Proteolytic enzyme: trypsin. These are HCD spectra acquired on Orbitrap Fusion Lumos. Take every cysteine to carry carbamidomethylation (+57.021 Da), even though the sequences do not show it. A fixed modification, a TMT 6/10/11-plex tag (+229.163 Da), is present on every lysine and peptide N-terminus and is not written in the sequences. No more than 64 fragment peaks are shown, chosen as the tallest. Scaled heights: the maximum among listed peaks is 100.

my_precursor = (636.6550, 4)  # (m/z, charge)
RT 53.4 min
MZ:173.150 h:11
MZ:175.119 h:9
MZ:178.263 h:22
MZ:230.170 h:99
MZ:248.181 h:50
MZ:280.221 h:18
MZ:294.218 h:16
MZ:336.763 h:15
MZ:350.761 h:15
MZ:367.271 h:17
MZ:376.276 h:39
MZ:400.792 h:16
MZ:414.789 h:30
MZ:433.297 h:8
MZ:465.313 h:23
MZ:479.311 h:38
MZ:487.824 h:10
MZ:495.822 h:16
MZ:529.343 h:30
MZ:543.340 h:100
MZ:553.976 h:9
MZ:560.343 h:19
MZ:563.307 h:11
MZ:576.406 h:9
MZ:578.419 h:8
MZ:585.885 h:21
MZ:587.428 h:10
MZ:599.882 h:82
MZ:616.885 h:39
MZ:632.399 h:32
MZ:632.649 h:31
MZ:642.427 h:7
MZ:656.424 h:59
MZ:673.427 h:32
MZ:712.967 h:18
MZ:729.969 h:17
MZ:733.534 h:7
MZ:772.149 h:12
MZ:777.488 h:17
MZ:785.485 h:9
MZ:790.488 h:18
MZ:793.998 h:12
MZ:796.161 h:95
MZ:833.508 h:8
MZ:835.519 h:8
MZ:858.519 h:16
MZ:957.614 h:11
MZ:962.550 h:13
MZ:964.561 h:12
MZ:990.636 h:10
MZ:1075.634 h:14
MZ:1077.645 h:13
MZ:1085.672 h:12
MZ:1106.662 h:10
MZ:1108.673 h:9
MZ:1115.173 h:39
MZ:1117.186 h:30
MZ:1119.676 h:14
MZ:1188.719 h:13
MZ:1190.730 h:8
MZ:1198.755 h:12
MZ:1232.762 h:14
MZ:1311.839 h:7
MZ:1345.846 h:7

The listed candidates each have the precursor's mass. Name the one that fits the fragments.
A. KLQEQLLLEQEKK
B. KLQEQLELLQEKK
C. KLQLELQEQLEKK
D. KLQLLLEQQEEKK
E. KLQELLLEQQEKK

A (KLQEQLLLEQEKK). Matched b and y ions stand at 28 for A, 21 for B, 12 for C, 11 for D and 14 for E.

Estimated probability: 99%
Peak identities: 543.340 is b5 2+, 230.170 is cleaved tag, 599.882 is b6 2+, 656.424 is b7 2+, 616.885 is y6 2+, 376.276 is y1, 479.311 is b4 2+, 673.427 is y7 2+, 632.399 is prec-NH3 4+, 632.649 is prec-NH3 4+ iso1, 414.789 is b3 2+, 560.343 is y5 2+, 712.967 is b8 2+, 777.488 is b9 2+, 729.969 is y8 2+, 367.271 is y2 2+, 294.218 is b1 2+, 495.822 is y4 2+, 858.519 is y10 2+, 350.761 is b2 2+, 1119.676 is y5, 1232.762 is y6, 1085.672 is b5, 793.998 is y9 2+, 1198.755 is b6, 957.614 is b4, 990.636 is y4, 587.428 is b1, 785.485 is y9-NH3 2+, 1345.846 is y7, 733.534 is y2, 1311.839 is b7